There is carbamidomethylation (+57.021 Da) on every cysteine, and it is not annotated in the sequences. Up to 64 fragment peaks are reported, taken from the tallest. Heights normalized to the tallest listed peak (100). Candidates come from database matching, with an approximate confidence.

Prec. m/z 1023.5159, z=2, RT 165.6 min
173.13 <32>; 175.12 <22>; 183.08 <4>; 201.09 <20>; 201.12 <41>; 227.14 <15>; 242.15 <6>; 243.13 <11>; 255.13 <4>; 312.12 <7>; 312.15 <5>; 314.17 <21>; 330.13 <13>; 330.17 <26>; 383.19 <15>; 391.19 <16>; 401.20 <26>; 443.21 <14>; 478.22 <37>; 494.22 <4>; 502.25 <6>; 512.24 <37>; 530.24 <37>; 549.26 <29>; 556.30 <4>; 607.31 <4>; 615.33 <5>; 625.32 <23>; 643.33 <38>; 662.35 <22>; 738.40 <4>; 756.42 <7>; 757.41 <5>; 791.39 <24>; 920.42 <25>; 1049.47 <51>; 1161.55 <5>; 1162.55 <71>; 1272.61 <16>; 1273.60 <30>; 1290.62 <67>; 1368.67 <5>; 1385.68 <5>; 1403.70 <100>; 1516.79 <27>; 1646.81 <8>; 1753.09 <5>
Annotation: y12 (1403.70); y10 (1162.55); y11 (1290.62); y9 (1049.47); b2 (201.12); b6 (643.33); b5-H2O (512.24); b5 (530.24); y4 (478.22); a2 (173.13); y5 (549.26); y13 (1516.79); b3 (330.17); b4 (401.20); y8 (920.42); y7 (791.39); b6-H2O (625.32); y6 (662.35); y1 (175.12); int. LEA (314.17); int. EA (201.09); y3 (391.19); y11-H2O (1272.61); b4-H2O (383.19); int. LEAE (443.21); int. EAE (330.13); int. LE (243.13); int. EAE-H2O (312.12); b7 (756.42); a5 (502.25); int. LQ (242.15); b3-H2O (312.15); y12-H2O (1385.68); a6 (615.33); b7-H2O (738.40); int. EA-H2O (183.08)
Peptide: SLEAEILQLQ[+0.9840]EELASSER (very high, 99%)
Modified residues: deamidation on Q10; Molecular formula: C86H144N22O35; Calculated monoisotopic mass: 2045.0164 Da; Mass error: +0.4 ppm; Share of listed intensity explained: 91%; Bond coverage: 15 of 17; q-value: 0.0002; Source protein: Myosin-10 (Myh10, Q61879); Position in protein: 1684-1701; Protein's organism: Mus musculus; Order taken from the database: S1-L2, S16-E17

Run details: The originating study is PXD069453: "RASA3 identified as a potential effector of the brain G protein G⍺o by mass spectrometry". Source organism: Mus musculus. The sample: material: whole brain lysate immunoprecipitate; treatment: anti-Gαo IP, GDP; dose: 100 µM nucleotide; extract: gel plug in-gel tryptic digest. Enzyme used for proteolysis: trypsin. Acquisition instrument: Q Exactive Plus.